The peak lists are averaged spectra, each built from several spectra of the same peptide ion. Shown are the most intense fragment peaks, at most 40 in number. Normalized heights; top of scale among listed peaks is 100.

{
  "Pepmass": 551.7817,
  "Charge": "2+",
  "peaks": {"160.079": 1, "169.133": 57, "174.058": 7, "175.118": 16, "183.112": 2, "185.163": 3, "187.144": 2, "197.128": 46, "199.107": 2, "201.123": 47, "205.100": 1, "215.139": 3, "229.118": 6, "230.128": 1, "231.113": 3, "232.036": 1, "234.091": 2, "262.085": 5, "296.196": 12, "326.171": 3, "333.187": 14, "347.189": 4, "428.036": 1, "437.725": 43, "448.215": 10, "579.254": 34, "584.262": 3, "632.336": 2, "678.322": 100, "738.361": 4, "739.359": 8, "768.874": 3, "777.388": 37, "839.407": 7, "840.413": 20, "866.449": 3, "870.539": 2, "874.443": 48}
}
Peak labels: 175.12 is y1, 333.19 is y3, 448.22 is y4, 579.25 is y5, 678.32 is y6, 777.39 is y7, 874.44 is y8, 437.73 is y8++, 229.12 is b2, 326.17 is b3, 201.12 is a2, 169.13 is PV-CO internal, 197.13 is PV internal, 231.11 is VM internal, 296.20 is PVV internal
Likeliest peptide: DIPVVMDSAR
Match confidence: 99%
Modifications: none; Elemental formula: C46H79N13O16S; Share of listed intensity explained: 84%; Cleavages seen: 7 of 9; From protein: Tryptophanase (tnaA, P0A853); Protein's organism: Escherichia coli; Stretches of unproven order: D1-I2, S8-A9

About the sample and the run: Organism of origin: Escherichia coli. Note that fragmentation was by HCD.